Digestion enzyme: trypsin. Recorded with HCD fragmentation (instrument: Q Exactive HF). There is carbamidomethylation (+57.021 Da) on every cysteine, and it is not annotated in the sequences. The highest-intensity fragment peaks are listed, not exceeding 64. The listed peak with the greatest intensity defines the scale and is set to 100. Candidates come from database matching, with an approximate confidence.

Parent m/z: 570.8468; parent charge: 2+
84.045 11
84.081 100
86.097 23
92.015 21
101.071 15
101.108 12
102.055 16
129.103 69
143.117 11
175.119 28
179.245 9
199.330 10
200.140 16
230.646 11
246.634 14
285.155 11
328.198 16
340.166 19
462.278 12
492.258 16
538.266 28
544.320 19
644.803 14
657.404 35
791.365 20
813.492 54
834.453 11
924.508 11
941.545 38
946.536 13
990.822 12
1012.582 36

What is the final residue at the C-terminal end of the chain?
It is arginine (R).

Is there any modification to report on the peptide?
None to report.

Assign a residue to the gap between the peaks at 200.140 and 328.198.
With a residue mass of 128.059, glutamine (Q) matches the gap of 128.058.

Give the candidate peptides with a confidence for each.
KAQGVLAAQVR - 0.99

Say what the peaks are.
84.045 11 immonium Q-NH3
84.081 100 immonium K-NH3
86.097 23 immonium L/I
92.015 21 unassigned
101.071 15 immonium Q
101.108 12 a1+
102.055 16 unassigned
129.103 69 unassigned
143.117 11 unassigned
175.119 28 y1+
179.245 9 unassigned
199.330 10 unassigned
200.140 16 b2+
230.646 11 unassigned
246.634 14 unassigned
285.155 11 internal QGV
328.198 16 b3+
340.166 19 unassigned
462.278 12 unassigned
492.258 16 unassigned
538.266 28 unassigned
544.320 19 y5+
644.803 14 unassigned
657.404 35 y6+
791.365 20 unassigned
813.492 54 y8+
834.453 11 unassigned
924.508 11 y9-NH3+
941.545 38 y9+
946.536 13 unassigned
990.822 12 unassigned
1012.582 36 y10+

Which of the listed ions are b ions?
b2 and b3.

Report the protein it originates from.
Laminin subunit beta-2 (LAMB2, A0A8D0Q8X1), residues 1808 to 1818 (other genes whose proteins hold it: 9).

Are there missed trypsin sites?
Total missed: 1 (after K1).